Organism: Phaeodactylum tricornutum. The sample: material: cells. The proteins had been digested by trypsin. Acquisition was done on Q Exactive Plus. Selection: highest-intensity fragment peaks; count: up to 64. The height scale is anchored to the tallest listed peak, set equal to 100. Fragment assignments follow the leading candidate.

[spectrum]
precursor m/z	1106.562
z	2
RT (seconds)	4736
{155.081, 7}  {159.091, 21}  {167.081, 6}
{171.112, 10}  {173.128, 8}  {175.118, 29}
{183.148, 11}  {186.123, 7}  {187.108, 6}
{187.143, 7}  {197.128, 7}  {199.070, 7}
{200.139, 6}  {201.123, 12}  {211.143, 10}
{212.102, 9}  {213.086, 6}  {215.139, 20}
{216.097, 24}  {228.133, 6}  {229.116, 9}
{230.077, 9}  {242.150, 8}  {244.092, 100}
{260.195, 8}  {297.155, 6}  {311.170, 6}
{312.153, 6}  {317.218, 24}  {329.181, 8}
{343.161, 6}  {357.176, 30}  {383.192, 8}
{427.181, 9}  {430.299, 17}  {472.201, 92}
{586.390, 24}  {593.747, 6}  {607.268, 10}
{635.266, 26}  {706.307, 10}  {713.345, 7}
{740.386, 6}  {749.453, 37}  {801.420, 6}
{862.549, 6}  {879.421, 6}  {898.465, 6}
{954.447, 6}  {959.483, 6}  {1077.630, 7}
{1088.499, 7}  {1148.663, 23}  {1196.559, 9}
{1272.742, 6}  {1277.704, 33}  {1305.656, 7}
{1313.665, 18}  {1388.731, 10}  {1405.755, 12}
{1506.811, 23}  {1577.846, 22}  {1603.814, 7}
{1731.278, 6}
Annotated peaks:
171.112: internal LG
187.143: internal TI-CO
197.128: internal TI-H2O
201.123: internal DI-CO
215.139: internal TI
216.097: a2
229.116: internal DI
244.092: b2
260.195: y2
317.218: y3
329.181: a3
357.176: b3
430.299: y4
472.201: b4
586.390: y6
607.268: a5
635.266: b5
706.307: b6
749.453: y7
1077.630: y10
1148.663: y11
1277.704: y12
1388.731: y13-NH3
1405.755: y13
1506.811: y14
1577.846: y15
Proposed peptide: [Carbamidomethyl]-ADIDYATQEANTIYGVLGIK, 0.70 or AD[Carbamidomethyl]IDYATQEANTIYGVLGIK, 0.05 or other, 0.25
The peaks do not settle the modification site.